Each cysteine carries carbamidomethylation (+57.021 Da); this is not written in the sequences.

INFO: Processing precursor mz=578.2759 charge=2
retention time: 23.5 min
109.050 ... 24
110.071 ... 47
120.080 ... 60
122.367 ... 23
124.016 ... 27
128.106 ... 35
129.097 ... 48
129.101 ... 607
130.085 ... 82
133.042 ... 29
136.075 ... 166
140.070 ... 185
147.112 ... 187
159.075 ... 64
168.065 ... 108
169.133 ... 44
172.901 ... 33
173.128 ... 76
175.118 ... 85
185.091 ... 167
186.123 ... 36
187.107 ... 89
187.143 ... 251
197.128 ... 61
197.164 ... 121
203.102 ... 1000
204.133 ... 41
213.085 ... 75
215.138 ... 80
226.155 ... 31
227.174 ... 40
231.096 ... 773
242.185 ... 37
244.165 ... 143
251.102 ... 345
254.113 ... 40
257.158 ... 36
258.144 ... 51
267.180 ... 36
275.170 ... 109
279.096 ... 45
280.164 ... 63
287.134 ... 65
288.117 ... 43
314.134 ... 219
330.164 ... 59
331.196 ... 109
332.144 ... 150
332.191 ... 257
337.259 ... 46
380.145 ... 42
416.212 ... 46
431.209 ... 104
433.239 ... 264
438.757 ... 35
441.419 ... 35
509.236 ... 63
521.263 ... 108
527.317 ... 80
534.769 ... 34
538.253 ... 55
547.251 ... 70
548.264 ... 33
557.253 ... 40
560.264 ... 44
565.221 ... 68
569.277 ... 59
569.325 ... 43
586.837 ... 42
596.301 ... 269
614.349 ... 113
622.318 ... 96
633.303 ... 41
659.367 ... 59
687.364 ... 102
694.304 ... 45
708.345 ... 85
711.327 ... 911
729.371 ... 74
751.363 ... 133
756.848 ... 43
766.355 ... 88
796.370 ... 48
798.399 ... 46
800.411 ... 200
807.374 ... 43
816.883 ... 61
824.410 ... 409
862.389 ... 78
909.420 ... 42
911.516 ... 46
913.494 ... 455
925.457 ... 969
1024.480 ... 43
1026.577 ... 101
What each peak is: y1 147.112, y2 275.170, y3 332.191, y4 433.239, y5 596.301, y6 711.327, y7 824.410, y8 925.457, b2 231.096, b3 332.144, y1-H2O 129.101, y1-NH3 130.085, y2-H2O 257.158, y2-NH3 258.144, y4-NH3 416.212, y6-NH3 694.304, b2-H2O 213.085, b3-H2O 314.134, a2 203.102, precursor-H2O 2+ 569.277, TG internal 159.075, TI-CO internal 187.143, TI-H2O internal 197.128, TI internal 215.138, DY-CO internal 251.102, DY internal 279.096, TGQ internal 287.134, TID internal 330.164, DYT internal 380.145, Y immonium 136.075
ID: TETIDYTGQK [near certain, 99%]
Mods: none; Elemental formula: C49H78N12O20; Explained intensity: 62%; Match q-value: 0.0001; Neutral mass: 1154.537 Da; Residues whose order the peaks leave open: T1-E2

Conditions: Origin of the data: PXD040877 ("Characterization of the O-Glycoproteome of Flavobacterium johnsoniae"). The sample is from Flavobacterium johnsoniae UW101. Sample conditions: strain: UW101; material: soluble fraction; extract: SDS-PAGE gel bands, trypsin digest. Proteins were proteolysed with trypsin. Run on Orbitrap Fusion Lumos.